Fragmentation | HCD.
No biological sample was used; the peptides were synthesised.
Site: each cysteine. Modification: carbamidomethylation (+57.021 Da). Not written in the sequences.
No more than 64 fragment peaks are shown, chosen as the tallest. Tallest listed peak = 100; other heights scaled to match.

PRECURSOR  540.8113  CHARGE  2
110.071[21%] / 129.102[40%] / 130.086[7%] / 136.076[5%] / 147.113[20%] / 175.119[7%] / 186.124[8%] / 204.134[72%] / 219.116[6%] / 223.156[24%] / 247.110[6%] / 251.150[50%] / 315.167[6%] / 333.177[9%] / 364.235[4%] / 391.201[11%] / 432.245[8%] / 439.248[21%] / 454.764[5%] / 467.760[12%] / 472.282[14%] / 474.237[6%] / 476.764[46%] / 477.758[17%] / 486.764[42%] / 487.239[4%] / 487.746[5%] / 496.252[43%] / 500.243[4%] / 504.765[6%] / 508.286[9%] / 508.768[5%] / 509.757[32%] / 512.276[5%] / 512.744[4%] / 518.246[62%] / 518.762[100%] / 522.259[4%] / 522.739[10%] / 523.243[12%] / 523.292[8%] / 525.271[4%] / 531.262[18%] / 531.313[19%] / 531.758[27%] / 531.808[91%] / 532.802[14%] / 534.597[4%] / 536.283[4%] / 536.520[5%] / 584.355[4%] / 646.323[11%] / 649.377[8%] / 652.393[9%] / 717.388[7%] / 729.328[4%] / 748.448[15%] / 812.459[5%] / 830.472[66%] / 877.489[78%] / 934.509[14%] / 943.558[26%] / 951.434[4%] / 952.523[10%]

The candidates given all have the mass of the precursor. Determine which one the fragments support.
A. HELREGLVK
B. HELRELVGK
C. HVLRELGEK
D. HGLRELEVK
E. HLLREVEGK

Option E. Ion matches (b and y): 6 for A, 9 for B, 7 for C, 5 for D and 16 for E.

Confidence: 0.99
Peak labels:
- imm. H, 110.071
- y1-H2O, 129.102
- y1-NH3, 130.086
- y1, 147.113
- y2-H2O, 186.124
- y2, 204.134
- a2, 223.156
- b2, 251.150
- y3-H2O, 315.167
- y3, 333.177
- b3, 364.235
- y4, 432.245
- b7++, 439.248
- b8++, 467.760
- y8++, 472.282
- parent-H2O++, 531.808
- b5, 649.377
- y6, 717.388
- b6, 748.448
- y7-H2O, 812.459
- y7, 830.472
- b7, 877.489
- b8, 934.509
- y8, 943.558